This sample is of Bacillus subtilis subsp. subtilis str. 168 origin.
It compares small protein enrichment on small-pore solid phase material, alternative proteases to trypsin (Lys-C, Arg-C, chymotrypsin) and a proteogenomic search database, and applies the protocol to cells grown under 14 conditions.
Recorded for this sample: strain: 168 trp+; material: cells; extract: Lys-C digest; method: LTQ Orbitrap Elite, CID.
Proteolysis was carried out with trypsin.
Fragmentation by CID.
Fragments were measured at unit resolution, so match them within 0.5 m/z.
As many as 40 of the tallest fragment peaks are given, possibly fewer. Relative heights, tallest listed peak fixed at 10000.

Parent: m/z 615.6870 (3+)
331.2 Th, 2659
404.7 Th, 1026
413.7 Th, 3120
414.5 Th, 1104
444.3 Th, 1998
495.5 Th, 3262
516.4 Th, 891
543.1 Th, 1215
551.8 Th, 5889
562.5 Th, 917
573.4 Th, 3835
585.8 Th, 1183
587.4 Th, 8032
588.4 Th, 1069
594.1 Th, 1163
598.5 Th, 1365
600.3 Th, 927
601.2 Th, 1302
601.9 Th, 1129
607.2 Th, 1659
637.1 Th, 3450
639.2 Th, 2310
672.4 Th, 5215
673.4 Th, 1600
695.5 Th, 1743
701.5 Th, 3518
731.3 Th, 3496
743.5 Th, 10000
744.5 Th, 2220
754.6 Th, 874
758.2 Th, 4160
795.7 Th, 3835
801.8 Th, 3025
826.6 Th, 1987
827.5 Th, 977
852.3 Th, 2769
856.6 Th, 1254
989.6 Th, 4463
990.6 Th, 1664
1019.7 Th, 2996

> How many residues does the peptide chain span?
17 residues.

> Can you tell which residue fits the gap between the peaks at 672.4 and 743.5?
The gap is 71.1, which matches alanine (A), residue mass 71.0.

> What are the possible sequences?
{"AALEALTRYLAVELSPK": "99%"}

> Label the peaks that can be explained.
331.2 y3+ | 413.7 b8++ | 444.3 y4+ | 495.5 b9++ | 543.1 b10-H2O++ | 551.8 b10++ | 573.4 y5+ | 587.4 b11++ | 637.1 b12++ | 639.2 y11++ | 672.4 y6+ | 673.4 y6+ isotope | 695.5 y12++ | 701.5 b13++ | 731.3 y13++ | 743.5 y7+ | 744.5 y7+ isotope | 758.2 b14++ | 795.7 y14++ | 801.8 b15++ | 826.6 b8+ | 827.5 b8+ isotope | 852.3 y15++ | 856.6 y8+ | 989.6 b9+ | 990.6 b9+ isotope | 1019.7 y9+

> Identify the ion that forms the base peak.
At m/z 743.5 the ion is y7+, which denotes the last 7 residues (AVELSPK), charge 1+.

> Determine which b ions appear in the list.
b8, b9, b10, b11, b12, b13, b14 and b15.

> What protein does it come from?
Enoyl-[acyl-carrier-protein] reductase [NADPH] FabL (fabL, P71079), residues 159 to 175.

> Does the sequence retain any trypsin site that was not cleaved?
Cleavage did not occur after R8; the total is 1.